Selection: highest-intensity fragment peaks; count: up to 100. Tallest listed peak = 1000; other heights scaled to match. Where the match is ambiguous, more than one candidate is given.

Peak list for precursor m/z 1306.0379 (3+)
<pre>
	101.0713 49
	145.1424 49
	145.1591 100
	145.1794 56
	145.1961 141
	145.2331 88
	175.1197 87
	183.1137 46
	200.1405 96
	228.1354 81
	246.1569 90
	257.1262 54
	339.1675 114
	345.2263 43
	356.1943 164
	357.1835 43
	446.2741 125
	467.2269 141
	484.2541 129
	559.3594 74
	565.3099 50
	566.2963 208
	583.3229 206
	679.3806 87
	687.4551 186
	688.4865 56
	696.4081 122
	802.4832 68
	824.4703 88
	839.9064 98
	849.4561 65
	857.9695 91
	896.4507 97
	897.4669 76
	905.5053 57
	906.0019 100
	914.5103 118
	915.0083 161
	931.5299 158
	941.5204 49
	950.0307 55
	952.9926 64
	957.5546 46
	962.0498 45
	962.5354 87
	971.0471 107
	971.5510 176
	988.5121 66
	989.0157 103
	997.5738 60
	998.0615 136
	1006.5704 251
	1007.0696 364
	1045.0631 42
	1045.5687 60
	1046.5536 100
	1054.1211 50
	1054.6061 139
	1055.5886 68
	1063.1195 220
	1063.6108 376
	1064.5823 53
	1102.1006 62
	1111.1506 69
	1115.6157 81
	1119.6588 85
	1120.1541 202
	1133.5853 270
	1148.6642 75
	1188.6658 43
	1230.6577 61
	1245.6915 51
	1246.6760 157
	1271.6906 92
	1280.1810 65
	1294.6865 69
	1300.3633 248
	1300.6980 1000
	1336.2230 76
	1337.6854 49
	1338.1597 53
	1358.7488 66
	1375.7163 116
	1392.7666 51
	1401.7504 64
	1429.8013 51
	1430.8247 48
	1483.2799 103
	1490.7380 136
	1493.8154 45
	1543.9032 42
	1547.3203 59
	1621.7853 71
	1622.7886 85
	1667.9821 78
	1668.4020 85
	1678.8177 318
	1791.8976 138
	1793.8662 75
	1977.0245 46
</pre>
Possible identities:
1. QVQQVLQKYKDLQDIIAILGMDELSDEDKLTVAR, probability 99%
Molecular formula: C171H287N45O57S; Monoisotopic mass: 3915.0663 Da; Matched intensity: 75%; Bonds covered: 28 of 33; Source protein: ATP synthase subunit beta (atpD, Q72E04); Protein positions: 367-400; Organism: Nitratidesulfovibrio vulgaris; Observed mass: 3915.092 Da
Peak labels:
1300.6980  parent-17^3 M+1
1007.0696  b(17)^2 M+1
1678.8177  y(15)
1133.5853  y(10)
1006.5704  b(17)^2
1300.3633  parent-17^3
1063.1195  b(18)^2
566.2963  b(5)-17
583.3229  b(5)
1120.1541  b(19)^2 M+1
687.4551  y(6)
971.5510  b(16)^2 M+1
356.1943  b(3)
915.0083  b(15)^2 M+1
931.5299  y(8)
1246.6760  y(11)
467.2269  b(4)-17
1054.6061  b(18)-17^2
1791.8976  y(16)
1490.7380  y(13)
998.0615  b(17)-17^2
484.2541  b(4)
446.2741  y(4)
696.4081  b(6)
914.5103  b(15)^2
1375.7163  y(12)
339.1675  b(3)-17
971.0471  b(16)^2
989.0157  y(18)^2 M+1
906.0019  b(15)-17^2
1046.5536  y(9)
839.9064  y(15)^2
896.4507  y(16)^2
200.1405  a(2)
857.9695  b(14)^2
246.1569  y(2)
824.4703  b(7)
175.1197  y(1)
679.3806  b(6)-17
962.5354  b(16)-17^2
1119.6588  b(19)^2
1622.7886  y(14) M+1
228.1354  b(2)
1115.6157  b(9)
559.3594  y(5)
1621.7853  y(14)
1111.1506  b(19)-17^2
802.4832  y(7)
1358.7488  b(11)
988.5121  y(18)^2
849.4561  b(14)-17^2
952.9926  y(17)^2
1045.5687  y(19)^2 M+1
997.5738  b(17)-18^2
905.5053  b(15)-18^2
257.1262  QQ internal
565.3099  b(5)-18
101.0713  a(1)
962.0498  b(16)-18^2
345.2263  y(3)
1045.0631  y(19)^2

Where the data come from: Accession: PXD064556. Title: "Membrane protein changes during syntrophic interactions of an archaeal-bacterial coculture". Species listed for the study: Nitratidesulfovibrio vulgaris str. Hildenborough and Methanococcus maripaludis S2. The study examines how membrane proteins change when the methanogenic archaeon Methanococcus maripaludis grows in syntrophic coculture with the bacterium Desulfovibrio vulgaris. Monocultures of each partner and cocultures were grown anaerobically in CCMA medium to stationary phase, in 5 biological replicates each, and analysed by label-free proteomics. Sample details: material: whole cells; medium: CCMA medium, anaerobic, 37 °C; time: stationary phase. Protease used: trypsin. Precursors were fragmented using HCD; instrument: Orbitrap Exploris 480.